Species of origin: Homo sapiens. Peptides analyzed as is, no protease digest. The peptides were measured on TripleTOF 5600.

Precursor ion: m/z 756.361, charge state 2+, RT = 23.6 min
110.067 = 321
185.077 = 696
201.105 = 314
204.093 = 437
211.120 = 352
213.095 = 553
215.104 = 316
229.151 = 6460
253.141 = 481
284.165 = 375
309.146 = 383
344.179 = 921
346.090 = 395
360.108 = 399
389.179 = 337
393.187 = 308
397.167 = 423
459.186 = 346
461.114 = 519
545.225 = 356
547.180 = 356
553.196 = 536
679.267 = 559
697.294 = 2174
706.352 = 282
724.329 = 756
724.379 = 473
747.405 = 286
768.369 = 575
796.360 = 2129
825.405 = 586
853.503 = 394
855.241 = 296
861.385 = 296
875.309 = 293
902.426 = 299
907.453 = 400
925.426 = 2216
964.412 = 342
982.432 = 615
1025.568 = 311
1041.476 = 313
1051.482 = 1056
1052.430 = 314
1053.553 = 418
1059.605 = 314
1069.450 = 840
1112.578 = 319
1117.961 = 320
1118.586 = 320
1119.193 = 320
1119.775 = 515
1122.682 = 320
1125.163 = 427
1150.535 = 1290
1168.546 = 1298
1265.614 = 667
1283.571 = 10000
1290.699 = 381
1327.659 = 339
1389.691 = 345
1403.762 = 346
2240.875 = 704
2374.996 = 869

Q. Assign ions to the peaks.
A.
213.095 → internal-DP
215.104 → internal-VD
229.151 → y_2
344.179 → y_3
346.090 → b_3
459.186 → b_4
679.267 → b_6-H2O
697.294 → b_6
768.369 → a_7
796.360 → b_7
925.426 → b_8
964.412 → b_9-H2O
982.432 → b_9
1041.476 → a_10
1051.482 → b_10-H2O
1053.553 → y_10
1069.450 → b_10
1150.535 → b_11-H2O
1168.546 → b_11
1283.571 → b_12

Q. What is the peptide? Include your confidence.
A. DDDITHVEGSVDPI
Confidence: almost certain
Other contenders: nothing close

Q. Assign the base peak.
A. The ion at m/z 1283.571 is b_12, corresponding to the first 12 residues (DDDITHVEGSVD), charge 1+.

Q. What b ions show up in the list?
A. b3, b4, b6, b7, b8, b9, b10, b11 and b12.

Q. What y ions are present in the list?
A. y2, y3 and y10.